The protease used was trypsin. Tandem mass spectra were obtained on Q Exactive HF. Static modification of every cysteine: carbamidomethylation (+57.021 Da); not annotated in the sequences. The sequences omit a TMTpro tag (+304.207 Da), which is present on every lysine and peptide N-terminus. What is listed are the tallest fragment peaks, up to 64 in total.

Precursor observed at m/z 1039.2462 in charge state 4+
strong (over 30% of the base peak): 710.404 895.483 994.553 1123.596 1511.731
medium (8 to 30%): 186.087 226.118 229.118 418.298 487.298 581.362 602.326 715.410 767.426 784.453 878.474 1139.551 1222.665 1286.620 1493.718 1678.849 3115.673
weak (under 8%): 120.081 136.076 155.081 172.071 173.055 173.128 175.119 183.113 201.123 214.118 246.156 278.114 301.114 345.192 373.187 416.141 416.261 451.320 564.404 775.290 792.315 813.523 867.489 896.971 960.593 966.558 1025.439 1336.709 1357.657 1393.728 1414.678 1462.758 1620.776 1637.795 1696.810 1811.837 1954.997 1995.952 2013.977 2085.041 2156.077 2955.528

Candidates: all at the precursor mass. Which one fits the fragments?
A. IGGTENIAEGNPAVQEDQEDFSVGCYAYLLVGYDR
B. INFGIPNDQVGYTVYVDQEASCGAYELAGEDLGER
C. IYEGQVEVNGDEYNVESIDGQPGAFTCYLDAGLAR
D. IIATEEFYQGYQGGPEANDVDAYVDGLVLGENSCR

C

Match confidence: 99%
Assignments:
imm(F)	120.08
imm(Y)	136.08
int. PG	155.08
int. NG	172.07
int. GD	173.06
int. SI-CO	173.13
y1	175.12
int. SI-H2O	183.11
int. GQ	186.09
int. SI	201.12
int. VN	214.12
int. QP	226.12
int. VE	229.12
y2	246.16
int. YN	278.11
int. DGQ	301.11
int. PGAF	373.19
int. NGDE	416.14
y4	416.26
b1	418.30
y5	487.30
b2	581.36
y6	602.33
b3	710.40
y7	715.41
b4	767.43
a5	867.49
y8	878.47
b5	895.48
a6	966.56
b6	994.55
b7	1123.60
y10	1139.55
b8	1222.67
y11	1286.62
b9	1336.71
y12	1357.66
b10	1393.73
y13	1414.68
y14-H2O	1493.72
y14	1511.73
b12-NH3	1620.78
b12	1637.80
y16	1696.81
y17	1811.84
b15-H2O	1995.95
b15	2013.98